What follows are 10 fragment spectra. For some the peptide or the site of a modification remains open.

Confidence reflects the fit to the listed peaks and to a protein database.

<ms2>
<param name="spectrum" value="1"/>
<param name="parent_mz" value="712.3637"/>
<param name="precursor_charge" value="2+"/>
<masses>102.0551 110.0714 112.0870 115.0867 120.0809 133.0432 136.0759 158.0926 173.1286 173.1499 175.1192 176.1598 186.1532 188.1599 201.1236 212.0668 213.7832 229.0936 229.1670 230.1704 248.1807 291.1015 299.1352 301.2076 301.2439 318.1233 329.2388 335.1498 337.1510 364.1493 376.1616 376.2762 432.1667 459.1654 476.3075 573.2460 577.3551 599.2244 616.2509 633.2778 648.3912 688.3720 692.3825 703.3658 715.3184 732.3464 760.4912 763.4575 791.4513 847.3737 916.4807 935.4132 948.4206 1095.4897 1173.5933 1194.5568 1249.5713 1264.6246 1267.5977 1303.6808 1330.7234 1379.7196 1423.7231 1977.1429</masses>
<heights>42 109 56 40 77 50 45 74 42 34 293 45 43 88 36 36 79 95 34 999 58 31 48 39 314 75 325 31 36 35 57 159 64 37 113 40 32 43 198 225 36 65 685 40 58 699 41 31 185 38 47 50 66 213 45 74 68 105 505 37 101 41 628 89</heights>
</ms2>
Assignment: [TMT6plex]-VFTDVPSNC[Carbamidomethyl]R
Conf.: firm
Also possible: n/a
Labelled peaks:
imm. R-NH3 112.0870
imm. F 120.0809
imm. C(cam) 133.0432
y1-NH3 158.0926
y1 175.1192
tag ion 230.1704
int. PSN 299.1352
a1 301.2439
y2-NH3 318.1233
b1 329.2388
y2 335.1498
int. FTD 364.1493
y3-NH3 432.1667
int. PSNC[Carbamidomethyl] 459.1654
b2 476.3075
b3 577.3551
y5-NH3 616.2509
y5 633.2778
b4 692.3825
precursor-H2O²⁺ 703.3658
y6-NH3 715.3184
y6 732.3464
a5 763.4575
b5 791.4513
y7 847.3737
y8 948.4206
y9 1095.4897
precursor 1423.7231

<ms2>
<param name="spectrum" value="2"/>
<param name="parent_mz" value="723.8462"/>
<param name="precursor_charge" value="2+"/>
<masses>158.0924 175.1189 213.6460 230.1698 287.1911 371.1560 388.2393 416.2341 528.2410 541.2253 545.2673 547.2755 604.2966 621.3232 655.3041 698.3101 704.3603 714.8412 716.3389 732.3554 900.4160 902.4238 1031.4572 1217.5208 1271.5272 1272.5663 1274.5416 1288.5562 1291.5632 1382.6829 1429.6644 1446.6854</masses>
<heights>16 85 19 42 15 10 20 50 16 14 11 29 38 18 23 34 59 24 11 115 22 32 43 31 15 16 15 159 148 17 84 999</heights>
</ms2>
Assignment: [TMT6plex]-GEMGQP[Oxidation]GPSGER
Conf.: firm
Also possible: n/a
Labelled peaks:
y1-NH3 158.0924
y1 175.1189
tag ion 230.1698
b1 287.1911
int. PSGE 371.1560
a2 388.2393
b2 416.2341
y5-NH3 528.2410
int. P[Oxidation]GPSGE 541.2253
y5 545.2673
b3 547.2755
b4 604.2966
y7-NH3 698.3101
a5 704.3603
precursor-H2O²⁺ 714.8412
b5 732.3554
y9 900.4160
b7 902.4238
y10 1031.4572
b11 1272.5663
precursor 1446.6854

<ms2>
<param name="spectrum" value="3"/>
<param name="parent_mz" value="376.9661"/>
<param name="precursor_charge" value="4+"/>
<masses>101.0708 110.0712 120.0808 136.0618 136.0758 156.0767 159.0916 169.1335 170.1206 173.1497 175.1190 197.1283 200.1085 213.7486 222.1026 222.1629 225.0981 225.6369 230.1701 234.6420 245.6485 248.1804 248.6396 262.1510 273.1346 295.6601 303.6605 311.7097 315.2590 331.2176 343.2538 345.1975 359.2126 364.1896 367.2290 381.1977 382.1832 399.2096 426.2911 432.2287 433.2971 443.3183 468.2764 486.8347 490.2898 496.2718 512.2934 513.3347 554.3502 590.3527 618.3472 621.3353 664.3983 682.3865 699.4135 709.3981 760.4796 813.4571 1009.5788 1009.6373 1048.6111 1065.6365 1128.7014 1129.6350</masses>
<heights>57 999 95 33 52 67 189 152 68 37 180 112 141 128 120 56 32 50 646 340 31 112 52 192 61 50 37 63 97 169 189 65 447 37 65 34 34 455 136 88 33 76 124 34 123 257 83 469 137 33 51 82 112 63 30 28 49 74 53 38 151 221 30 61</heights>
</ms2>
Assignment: [TMT6plex]-EHPVNWHK[TMT6plex]
Conf.: firm
Also possible: n/a
Labelled peaks:
imm. H 110.0712
imm. W 159.0916
tag ion 230.1701
b2²⁺ 248.6396
a1 331.2176
b1 359.2126
a2 468.2764
b2 496.2718
y2 513.3347
y3-NH3 682.3865
y3 699.4135
y4 813.4571
y6 1009.5788

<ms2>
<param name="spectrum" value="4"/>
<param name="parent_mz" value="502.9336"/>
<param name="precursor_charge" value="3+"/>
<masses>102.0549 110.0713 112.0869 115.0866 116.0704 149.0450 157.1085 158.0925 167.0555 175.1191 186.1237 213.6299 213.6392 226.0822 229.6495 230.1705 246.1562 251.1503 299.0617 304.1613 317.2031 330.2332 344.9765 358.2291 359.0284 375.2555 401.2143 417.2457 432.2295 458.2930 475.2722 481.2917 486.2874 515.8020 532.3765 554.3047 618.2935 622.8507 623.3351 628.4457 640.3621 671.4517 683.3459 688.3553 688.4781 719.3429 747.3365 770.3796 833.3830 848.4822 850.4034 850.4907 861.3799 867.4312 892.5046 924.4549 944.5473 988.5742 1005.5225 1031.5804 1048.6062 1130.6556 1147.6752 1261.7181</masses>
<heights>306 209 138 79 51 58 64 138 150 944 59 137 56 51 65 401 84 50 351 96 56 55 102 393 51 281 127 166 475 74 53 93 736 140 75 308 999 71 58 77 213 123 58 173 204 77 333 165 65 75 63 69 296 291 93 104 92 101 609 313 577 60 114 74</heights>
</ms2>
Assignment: [TMT6plex]-QQPGPSEHIER
Conf.: firm
Also possible: n/a
Labelled peaks:
imm. E 102.0549
imm. H 110.0713
imm. R-NH3 112.0869
y1-H2O 157.1085
y1-NH3 158.0925
y1 175.1191
tag ion 230.1705
y2 304.1613
a1 330.2332
b1 358.2291
y3 417.2457
a2 458.2930
b2 486.2874
y4 554.3047
b4-NH3 623.3351
b4 640.3621
y5 683.3459
y6 770.3796
y7-NH3 850.4034
y7 867.4312
y8 924.4549

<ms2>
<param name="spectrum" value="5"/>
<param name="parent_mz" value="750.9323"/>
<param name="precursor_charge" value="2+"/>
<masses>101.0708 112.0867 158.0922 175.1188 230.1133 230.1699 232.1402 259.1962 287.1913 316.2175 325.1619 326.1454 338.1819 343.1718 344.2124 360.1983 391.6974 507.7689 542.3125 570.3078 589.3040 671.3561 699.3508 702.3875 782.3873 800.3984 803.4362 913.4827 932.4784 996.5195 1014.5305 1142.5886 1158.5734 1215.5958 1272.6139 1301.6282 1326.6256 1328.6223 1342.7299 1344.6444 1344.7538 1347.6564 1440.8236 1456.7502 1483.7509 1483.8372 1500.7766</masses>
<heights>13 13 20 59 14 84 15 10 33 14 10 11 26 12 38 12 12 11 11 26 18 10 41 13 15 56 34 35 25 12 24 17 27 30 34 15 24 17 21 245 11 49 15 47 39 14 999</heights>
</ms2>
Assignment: [TMT6plex]-YVQK[TMT6plex]GEYR
Conf.: good
Also possible: n/a
Labelled peaks:
imm. Q 101.0708
imm. R-NH3 112.0867
y1-NH3 158.0922
y1 175.1188
tag ion 230.1699
y2 338.1819

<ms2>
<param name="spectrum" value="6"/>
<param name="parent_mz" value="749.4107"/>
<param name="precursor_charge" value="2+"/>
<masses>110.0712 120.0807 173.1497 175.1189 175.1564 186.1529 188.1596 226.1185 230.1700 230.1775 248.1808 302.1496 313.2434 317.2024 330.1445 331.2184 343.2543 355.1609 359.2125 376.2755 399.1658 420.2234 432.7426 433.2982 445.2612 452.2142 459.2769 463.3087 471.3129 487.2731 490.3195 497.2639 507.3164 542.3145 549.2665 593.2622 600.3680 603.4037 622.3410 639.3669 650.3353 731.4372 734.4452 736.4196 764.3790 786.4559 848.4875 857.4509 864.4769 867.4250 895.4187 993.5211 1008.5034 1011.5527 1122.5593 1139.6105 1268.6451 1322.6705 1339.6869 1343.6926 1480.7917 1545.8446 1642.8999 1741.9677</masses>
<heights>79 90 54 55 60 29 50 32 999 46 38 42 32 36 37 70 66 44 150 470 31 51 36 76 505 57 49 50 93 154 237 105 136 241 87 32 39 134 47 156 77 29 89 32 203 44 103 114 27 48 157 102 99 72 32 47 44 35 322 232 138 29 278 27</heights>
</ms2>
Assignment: [TMT6plex]-EQYNMLGGK[TMT6plex]
Conf.: firm
Also possible: n/a
Labelled peaks:
tag ion 230.1700
a1 331.2184
b1 359.2125
y1 376.2755
y2 433.2982
a2 459.2769
b2 487.2731
y3 490.3195
y4 603.4037
a3 622.3410
b3 650.3353
y5 734.4452
b4 764.3790
y6 848.4875
a5 867.4250
b5 895.4187
b6 1008.5034
y7 1011.5527
y8 1139.6105

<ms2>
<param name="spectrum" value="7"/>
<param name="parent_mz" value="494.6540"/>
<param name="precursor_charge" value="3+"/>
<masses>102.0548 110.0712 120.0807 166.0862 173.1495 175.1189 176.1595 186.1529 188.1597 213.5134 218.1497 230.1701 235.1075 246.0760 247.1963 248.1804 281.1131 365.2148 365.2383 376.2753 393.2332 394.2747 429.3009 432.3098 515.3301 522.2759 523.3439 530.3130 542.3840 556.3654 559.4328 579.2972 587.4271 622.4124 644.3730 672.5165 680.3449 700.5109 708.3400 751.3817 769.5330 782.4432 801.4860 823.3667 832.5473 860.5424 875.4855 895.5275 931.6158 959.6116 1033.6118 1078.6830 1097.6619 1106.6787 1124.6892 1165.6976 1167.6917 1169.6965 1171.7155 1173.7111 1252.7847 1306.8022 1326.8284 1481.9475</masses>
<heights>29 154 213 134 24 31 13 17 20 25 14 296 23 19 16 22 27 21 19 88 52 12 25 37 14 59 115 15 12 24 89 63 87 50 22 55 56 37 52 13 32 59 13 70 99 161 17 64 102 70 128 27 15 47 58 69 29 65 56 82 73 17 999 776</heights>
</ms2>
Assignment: [TMT6plex]-K[TMT6plex]MIGAFK[TMT6plex]
Conf.: fair
Also possible: [TMT6plex]-K[TMT6plex]IMGAFK[TMT6plex] [speculative]
The peaks leave doubt about the order of one residue pair.
Labelled peaks for the first candidate:
imm. F 120.0807
tag ion 230.1701
y1 376.2753
y2 523.3439
a1 559.4328
b1 587.4271
y6 895.5275
a5 931.6158
b5 959.6116
a6 1078.6830
b6 1106.6787
precursor 1481.9475

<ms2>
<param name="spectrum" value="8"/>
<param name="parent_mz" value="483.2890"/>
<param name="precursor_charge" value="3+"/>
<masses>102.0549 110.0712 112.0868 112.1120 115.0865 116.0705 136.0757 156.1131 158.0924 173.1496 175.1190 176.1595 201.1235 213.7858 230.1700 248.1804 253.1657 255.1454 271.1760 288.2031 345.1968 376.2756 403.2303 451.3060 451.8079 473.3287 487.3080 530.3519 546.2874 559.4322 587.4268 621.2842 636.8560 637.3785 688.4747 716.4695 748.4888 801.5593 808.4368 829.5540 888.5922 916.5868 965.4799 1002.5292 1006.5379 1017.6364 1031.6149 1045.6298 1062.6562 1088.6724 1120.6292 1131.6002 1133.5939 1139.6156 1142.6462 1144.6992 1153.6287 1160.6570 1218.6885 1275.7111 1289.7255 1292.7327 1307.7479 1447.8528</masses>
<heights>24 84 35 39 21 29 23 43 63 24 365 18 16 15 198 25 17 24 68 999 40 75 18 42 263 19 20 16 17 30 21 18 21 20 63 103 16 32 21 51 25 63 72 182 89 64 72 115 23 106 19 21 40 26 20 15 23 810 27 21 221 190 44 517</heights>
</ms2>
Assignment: [TMT6plex]-K[TMT6plex]ELSEDIR
Conf.: firm
Also possible: n/a
Labelled peaks:
imm. E 102.0549
imm. R-NH3 112.0868
y1-NH3 158.0924
y1 175.1190
int. LS 201.1235
tag ion 230.1700
y2-NH3 271.1760
y2 288.2031
y3 403.2303
a1 559.4322
b1 587.4268
b7²⁺ 637.3785
a2 688.4747
b2 716.4695
a3 801.5593
b3 829.5540
a4 888.5922
b4 916.5868
a5 1017.6364
b5 1045.6298
b6-H2O 1142.6462
b6 1160.6570
precursor 1447.8528

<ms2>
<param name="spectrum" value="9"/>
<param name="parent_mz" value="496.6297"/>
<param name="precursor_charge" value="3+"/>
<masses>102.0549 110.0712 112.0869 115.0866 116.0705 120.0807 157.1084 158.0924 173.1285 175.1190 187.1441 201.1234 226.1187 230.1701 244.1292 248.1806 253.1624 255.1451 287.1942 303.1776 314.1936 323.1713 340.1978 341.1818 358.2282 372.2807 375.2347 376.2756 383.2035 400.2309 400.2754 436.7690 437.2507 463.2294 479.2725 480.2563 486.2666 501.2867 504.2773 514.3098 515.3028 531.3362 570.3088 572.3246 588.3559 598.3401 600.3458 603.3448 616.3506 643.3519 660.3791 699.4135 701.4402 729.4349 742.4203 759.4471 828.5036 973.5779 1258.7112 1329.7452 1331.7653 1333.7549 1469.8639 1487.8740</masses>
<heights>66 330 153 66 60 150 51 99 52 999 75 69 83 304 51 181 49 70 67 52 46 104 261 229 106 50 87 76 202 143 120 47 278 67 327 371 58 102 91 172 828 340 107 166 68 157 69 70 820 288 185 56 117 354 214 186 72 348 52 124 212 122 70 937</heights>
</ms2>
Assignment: [TMT6plex]-GLDTLVESIRR
Conf.: firm
Also possible: n/a
Labelled peaks:
imm. E 102.0549
imm. R-NH3 112.0869
y1-H2O 157.1084
y1-NH3 158.0924
int. SI-CO 173.1285
y1 175.1190
int. SI 201.1234
tag ion 230.1701
b1 287.1942
y2-NH3 314.1936
a2 372.2807
b2 400.2754
y7²⁺ 436.7690
int. ESIR 486.2666
y4-NH3 514.3098
b3 515.3028
y4 531.3362
a4 588.3559
b4-H2O 598.3401
b4 616.3506
y5-NH3 643.3519
y5 660.3791
a5 701.4402
b5 729.4349
y6-NH3 742.4203
y6 759.4471
b6 828.5036
y8 973.5779
precursor 1487.8740

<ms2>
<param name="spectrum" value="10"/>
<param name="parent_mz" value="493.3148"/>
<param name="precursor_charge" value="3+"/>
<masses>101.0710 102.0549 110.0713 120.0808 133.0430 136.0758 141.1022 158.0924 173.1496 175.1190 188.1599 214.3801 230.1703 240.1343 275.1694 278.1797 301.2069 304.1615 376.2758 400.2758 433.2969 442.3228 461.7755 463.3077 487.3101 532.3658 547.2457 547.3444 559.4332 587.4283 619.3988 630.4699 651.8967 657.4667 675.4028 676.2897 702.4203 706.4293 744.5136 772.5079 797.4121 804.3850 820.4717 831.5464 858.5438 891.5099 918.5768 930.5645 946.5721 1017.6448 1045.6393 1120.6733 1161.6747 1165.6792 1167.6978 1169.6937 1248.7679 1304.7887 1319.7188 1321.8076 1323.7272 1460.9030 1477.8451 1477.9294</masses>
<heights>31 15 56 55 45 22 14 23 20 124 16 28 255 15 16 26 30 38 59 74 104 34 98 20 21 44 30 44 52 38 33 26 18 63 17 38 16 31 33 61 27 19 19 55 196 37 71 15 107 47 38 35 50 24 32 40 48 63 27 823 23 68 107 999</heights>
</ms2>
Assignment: [TMT6plex]-K[TMT6plex]ANSSVGK[TMT6plex]
Conf.: good
Also possible: n/a
Labelled peaks:
tag ion 230.1703
y1 376.2758
y2 433.2969
precursor-H2O³⁺ 487.3101
y3 532.3658
a1 559.4332
b1 587.4283
y4 619.3988
a2 630.4699
y5 706.4293
a3 744.5136
b3 772.5079
y6 820.4717
y7 891.5099
a5 918.5768
b5 946.5721
a6 1017.6448
b6 1045.6393
precursor 1477.9294

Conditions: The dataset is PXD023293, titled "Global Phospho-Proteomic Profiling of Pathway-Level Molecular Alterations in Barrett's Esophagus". Organism: Homo sapiens. Enzymatic digestion was performed using trypsin. MS/MS acquired on Q Exactive HF-X. Charge deconvolution was applied to those fragments whose charge was readable.